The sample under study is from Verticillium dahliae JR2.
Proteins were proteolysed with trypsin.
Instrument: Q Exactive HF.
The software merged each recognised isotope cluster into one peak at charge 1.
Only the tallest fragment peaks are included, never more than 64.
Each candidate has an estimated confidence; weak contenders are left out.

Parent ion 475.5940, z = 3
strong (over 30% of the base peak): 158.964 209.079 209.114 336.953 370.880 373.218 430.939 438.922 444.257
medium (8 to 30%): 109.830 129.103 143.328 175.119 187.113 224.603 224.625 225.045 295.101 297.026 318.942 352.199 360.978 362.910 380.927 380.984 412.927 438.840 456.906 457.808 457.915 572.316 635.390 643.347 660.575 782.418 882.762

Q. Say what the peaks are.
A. y_1 175.119, y_3 373.218, y_3++ 187.113, y_4 444.257, y_5 572.316, y_6 643.347, b_3 352.199, b_6 635.390, b_7 782.418

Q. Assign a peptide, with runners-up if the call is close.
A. LTHLLGM[Oxidation]AQAPTR (99%)